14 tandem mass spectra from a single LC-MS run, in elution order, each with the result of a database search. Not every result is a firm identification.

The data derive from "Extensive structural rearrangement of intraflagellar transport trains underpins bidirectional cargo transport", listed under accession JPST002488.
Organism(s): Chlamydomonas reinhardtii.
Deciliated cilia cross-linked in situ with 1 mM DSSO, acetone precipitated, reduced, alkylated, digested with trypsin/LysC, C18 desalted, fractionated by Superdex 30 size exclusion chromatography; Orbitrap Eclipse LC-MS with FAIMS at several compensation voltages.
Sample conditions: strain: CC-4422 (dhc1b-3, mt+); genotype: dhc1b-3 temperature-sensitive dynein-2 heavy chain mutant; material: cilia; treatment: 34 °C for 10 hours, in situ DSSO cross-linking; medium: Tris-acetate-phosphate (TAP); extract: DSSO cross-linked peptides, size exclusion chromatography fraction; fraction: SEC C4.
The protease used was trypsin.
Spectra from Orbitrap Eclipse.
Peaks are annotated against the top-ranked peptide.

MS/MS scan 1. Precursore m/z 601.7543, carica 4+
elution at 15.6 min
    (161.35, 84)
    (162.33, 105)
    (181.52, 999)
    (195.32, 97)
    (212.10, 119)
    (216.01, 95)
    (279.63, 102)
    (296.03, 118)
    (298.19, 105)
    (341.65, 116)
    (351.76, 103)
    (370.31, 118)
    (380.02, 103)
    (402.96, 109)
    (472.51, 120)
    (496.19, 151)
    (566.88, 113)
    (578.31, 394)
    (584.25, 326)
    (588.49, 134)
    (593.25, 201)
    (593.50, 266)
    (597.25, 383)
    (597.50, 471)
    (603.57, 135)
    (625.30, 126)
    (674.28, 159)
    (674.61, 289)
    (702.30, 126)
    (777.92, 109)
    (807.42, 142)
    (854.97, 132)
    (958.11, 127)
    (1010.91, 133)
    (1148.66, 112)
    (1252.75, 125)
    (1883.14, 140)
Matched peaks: none
Candidates: unidentified

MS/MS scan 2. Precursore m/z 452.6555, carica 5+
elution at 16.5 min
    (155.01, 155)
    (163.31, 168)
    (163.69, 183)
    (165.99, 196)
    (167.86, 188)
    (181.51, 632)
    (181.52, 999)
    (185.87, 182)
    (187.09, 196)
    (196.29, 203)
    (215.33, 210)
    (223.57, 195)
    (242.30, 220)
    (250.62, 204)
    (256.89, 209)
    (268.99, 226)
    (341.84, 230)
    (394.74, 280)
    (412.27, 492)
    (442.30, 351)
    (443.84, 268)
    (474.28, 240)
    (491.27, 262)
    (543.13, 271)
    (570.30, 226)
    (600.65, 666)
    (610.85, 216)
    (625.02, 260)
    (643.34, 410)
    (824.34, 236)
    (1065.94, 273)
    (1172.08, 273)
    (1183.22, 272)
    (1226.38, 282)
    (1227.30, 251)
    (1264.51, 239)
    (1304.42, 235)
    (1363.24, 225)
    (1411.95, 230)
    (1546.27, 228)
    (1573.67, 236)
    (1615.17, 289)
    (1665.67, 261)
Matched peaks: none
Candidates: no confident match

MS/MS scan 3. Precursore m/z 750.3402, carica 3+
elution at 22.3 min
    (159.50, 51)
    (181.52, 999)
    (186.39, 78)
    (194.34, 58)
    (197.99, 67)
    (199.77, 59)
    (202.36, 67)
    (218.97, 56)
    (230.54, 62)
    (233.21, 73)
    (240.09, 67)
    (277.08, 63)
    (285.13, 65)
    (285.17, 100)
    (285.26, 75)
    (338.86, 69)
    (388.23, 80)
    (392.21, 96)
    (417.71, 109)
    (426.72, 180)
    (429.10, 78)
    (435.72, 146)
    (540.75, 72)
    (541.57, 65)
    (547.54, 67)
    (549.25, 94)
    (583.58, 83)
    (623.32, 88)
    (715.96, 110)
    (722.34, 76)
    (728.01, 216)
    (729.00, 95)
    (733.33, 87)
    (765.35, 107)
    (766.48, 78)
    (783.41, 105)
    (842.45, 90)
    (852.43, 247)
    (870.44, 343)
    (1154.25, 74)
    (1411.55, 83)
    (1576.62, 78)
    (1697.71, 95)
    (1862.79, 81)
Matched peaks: none
Candidates: no reliable match

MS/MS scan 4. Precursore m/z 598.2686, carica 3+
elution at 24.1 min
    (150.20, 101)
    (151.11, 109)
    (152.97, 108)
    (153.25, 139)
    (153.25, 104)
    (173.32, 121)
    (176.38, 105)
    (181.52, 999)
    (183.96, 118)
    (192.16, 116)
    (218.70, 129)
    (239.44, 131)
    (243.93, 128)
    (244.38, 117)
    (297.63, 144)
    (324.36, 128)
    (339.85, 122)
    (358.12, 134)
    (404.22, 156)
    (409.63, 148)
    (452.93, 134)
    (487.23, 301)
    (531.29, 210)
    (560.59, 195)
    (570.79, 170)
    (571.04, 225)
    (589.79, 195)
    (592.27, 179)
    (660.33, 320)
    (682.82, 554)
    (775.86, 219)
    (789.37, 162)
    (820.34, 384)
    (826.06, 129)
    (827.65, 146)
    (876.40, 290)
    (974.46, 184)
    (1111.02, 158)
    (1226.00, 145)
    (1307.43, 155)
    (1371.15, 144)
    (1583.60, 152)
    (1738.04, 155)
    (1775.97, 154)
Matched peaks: 487.23 is y8 2+ | 592.27 is parent-H2O 3+ | 820.34 is b6 | 876.40 is y7
Candidates:
1. SWC[+57.0215]ERTPPEAC[+57.0215]LMR | toss-up

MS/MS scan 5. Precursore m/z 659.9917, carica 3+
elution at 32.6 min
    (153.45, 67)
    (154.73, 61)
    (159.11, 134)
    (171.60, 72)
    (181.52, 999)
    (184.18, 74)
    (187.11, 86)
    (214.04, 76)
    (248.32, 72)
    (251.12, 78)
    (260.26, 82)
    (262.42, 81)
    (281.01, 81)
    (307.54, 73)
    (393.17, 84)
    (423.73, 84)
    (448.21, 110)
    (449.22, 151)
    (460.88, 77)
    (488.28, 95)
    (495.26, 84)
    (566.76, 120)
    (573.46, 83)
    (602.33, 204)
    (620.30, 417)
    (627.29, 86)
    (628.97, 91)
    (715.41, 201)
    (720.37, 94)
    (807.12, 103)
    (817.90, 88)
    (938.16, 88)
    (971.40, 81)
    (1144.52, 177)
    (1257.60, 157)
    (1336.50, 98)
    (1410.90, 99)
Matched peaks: none
Candidates: no reliable match

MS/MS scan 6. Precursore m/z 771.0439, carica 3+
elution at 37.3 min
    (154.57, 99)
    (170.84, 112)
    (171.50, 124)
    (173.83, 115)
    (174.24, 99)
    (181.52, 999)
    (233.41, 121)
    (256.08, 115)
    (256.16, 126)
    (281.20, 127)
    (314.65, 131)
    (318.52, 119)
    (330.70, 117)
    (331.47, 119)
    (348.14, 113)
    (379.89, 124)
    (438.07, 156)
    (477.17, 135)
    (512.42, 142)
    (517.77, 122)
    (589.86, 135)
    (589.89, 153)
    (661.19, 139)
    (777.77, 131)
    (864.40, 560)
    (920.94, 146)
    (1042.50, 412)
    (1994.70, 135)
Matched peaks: 864.40 is y14 2+ | 920.94 is y15 2+ | 1042.50 is y17 2+
Candidates:
1. GAVDKLPDRSSYMEVC[+57.0215]TNLR | toss-up

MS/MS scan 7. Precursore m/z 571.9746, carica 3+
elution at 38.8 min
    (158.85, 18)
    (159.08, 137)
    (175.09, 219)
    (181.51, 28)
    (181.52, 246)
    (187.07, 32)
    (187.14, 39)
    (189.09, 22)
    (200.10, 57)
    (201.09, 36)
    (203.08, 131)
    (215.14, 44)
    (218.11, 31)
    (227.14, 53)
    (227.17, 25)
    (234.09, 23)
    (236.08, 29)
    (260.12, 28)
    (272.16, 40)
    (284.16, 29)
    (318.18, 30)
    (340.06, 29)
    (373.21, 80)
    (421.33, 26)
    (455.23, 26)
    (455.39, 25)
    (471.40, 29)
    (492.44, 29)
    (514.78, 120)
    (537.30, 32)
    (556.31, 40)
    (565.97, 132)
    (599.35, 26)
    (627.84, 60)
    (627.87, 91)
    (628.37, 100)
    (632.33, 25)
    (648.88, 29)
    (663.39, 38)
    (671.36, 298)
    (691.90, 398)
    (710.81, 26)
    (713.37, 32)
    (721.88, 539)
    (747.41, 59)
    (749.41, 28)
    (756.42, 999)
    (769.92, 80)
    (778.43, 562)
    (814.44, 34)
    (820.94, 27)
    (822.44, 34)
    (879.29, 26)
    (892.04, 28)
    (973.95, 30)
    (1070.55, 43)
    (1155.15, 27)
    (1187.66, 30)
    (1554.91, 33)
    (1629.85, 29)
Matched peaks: 175.09 is a2 | 203.08 is b2 | 514.78 is y9 2+ | 565.97 is parent-H2O 3+ | 627.87 is y11 2+ | 628.37 is y11 2+ iso1 | 663.39 is y12 2+ | 691.90 is y13 2+ | 747.41 is y14-H2O 2+ | 756.42 is y14 2+
Candidates:
1. AMEGALLAAQEQVARR | very likely
Modifications: none; Bond coverage: 5 of 15; Source protein: Uncharacterized protein (CHLRE_18g749797v5, A0A2K3CNK3); Species: Chlamydomonas reinhardtii

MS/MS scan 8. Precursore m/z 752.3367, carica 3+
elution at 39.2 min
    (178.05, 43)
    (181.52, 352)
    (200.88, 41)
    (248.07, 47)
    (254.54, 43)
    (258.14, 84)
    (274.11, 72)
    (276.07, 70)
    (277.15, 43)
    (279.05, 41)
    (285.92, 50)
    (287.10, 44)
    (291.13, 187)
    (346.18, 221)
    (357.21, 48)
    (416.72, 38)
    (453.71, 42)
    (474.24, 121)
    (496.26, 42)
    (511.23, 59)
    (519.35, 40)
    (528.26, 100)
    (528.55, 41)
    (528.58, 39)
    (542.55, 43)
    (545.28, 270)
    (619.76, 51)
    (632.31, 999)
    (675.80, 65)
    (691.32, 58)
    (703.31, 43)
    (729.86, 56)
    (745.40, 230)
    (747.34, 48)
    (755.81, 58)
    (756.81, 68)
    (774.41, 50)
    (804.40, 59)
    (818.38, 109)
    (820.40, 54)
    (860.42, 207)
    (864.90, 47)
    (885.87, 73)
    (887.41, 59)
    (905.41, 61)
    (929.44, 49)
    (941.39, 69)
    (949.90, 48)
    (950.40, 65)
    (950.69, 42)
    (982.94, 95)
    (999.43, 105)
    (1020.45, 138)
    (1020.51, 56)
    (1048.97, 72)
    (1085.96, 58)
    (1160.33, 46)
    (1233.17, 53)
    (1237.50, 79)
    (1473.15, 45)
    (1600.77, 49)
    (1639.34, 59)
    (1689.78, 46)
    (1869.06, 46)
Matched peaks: none
Candidates: not identified

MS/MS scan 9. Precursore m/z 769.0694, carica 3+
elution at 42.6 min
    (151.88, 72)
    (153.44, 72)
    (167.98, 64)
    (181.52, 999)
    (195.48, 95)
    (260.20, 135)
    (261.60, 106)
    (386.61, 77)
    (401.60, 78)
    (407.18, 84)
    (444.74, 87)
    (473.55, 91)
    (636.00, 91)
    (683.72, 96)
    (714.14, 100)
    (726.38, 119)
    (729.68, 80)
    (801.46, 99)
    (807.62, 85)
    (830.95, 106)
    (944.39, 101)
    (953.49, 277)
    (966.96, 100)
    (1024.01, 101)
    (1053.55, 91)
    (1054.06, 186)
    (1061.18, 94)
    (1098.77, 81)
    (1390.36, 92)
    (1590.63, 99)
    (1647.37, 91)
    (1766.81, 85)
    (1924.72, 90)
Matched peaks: 260.20 is y2 | 726.38 is y20 3+ | 953.49 is y17 2+ | 966.96 is b19 2+ | 1053.55 is y19 2+ | 1054.06 is y19 2+ iso1
Candidates:
1. GAASLDWTKRPGNYAEAGSILK | toss-up

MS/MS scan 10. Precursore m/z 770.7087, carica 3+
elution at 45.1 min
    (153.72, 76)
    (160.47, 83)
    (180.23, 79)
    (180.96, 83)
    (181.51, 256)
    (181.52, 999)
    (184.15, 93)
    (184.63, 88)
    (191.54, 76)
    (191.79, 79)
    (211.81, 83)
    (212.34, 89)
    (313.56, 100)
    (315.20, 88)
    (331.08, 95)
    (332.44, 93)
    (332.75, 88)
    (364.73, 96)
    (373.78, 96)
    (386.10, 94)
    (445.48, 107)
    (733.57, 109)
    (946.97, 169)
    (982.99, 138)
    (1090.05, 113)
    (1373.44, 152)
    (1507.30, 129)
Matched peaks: 946.97 is y17 2+ | 1090.05 is y20 2+
Candidates:
1. MSQAVASSALHAHDVDMWVVR | toss-up

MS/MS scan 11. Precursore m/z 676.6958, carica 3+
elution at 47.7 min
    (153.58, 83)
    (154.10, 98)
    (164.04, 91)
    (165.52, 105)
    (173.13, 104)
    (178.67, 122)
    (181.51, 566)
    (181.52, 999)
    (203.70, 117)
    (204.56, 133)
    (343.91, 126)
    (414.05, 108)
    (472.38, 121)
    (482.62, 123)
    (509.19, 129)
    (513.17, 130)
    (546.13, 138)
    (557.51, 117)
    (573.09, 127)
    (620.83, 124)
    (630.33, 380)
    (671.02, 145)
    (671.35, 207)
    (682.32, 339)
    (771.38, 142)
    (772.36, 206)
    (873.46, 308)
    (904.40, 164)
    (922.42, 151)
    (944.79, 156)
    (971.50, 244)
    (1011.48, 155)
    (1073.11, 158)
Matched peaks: 630.33 is y6 | 671.02 is parent-NH3 3+ | 671.35 is parent-NH3 3+ iso1 | 873.46 is b8 | 971.50 is y9
Candidates:
1. FRDVVNAALANNLGNGLNR | toss-up

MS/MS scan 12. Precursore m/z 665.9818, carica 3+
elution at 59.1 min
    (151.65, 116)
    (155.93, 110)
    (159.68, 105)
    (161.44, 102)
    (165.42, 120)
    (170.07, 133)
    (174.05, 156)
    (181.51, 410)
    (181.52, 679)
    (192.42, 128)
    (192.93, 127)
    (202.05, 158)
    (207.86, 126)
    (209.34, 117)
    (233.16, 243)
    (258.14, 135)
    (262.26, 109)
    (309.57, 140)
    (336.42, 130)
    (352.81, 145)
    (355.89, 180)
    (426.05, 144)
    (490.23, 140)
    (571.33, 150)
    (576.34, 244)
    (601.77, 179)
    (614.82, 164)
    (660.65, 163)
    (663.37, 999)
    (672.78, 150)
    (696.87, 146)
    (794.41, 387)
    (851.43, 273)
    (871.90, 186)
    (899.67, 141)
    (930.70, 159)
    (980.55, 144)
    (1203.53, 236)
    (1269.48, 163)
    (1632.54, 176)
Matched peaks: none
Candidates: no peptide assigned

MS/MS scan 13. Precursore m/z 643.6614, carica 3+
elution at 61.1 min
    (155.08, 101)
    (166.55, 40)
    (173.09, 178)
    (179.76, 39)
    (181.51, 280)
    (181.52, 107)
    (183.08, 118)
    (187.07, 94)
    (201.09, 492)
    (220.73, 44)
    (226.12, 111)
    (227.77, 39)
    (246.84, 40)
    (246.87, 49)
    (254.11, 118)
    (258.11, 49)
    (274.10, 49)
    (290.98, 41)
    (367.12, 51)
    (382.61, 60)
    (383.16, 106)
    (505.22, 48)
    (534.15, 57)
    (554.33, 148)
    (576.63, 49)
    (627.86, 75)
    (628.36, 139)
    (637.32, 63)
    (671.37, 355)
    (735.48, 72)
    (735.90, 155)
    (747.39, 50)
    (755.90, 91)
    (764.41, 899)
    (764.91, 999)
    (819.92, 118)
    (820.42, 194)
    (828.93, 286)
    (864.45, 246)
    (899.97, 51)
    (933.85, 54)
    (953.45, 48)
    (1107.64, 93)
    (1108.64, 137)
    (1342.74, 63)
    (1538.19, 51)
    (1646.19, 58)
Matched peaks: none
Candidates: none found

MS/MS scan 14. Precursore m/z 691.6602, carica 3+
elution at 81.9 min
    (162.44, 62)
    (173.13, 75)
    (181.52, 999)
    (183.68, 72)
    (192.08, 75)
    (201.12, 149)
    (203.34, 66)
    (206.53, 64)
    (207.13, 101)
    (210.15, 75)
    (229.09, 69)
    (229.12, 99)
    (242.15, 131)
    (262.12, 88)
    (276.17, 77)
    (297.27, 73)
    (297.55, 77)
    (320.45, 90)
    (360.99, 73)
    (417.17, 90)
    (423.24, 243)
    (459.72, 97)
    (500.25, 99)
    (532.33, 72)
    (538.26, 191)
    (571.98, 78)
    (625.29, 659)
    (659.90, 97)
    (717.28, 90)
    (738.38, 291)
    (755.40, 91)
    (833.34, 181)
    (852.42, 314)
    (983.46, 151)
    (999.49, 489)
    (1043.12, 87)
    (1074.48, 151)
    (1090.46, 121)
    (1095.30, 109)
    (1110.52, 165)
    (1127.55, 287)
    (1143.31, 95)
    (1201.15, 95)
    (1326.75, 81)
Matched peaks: none
Candidates: unassigned